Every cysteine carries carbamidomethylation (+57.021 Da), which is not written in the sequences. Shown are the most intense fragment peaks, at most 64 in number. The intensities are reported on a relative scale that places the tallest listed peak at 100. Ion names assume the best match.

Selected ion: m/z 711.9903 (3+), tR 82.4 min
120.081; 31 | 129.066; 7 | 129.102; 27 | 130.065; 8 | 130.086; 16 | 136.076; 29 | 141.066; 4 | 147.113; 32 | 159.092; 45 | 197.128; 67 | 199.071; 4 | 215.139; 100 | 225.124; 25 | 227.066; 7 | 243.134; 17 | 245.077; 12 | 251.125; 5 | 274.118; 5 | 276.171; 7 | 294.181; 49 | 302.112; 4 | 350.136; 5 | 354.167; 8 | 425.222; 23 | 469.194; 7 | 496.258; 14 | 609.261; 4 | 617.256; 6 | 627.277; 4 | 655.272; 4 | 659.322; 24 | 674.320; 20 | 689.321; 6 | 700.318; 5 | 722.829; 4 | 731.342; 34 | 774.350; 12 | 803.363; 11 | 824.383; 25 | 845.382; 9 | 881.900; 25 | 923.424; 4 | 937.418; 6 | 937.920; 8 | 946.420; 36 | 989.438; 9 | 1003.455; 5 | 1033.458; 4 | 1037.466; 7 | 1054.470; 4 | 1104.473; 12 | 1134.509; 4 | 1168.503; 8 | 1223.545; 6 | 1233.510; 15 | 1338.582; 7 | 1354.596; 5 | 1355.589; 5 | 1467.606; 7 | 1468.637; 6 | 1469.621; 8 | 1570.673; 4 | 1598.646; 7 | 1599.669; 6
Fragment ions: 147.113 y1+ +K; 294.181 y2+ +F; 425.222 y3+ +M; 496.258 y4+ +A; 659.322 y5+ +Y; 774.350 y6+ +D; 845.382 y7+ +A; 1033.458 y9+ +ST; 1134.509 y10+ +T; 674.320 y12++ +GR; 731.342 y13++ +N; 824.383 y14++ +W; 881.900 y15++ +D; 243.134 b2+ +EL; 129.102 y1-H2O+; 130.086 y1-NH3+; 276.171 y2-H2O+; 722.829 y13-NH3++; 937.418 y16-H2O++; 225.124 b2-H2O+; 354.167 b3-H2O+; 469.194 b4-H2O+; 655.272 b5-H2O+; 215.139 a2+; 227.066 int. ED-H2O; 245.077 int. ED; 274.118 int. DW-CO; 302.112 int. DW; 350.136 int. ADY; 120.081 imm F; 136.076 imm Y; 159.092 imm W; 937.920 y16-H2O++ isotope
Ranking: {"ELEDWNGRTSTADYAMFK": "99%"}
Molecular formula: C93H136N24O32S | Calculated mass: 2132.9473 Da | Error: +0.8 ppm | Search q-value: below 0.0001 | Species: Homo sapiens | Precursor neutral mass: 2132.949 Da | Specificity: one end was not made by the enzyme | Order not shown by the fragments: E1-L2, G7-R8, S10-T11

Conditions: The sample was taken from Homo sapiens. Sample conditions: material: L-PRF conditioned medium; extract: conditioned medium, 3 kDa ultrafiltration. Proteins were proteolysed with trypsin. The mass spectrometer used was LTQ Orbitrap Elite, with HCD as the fragmentation method.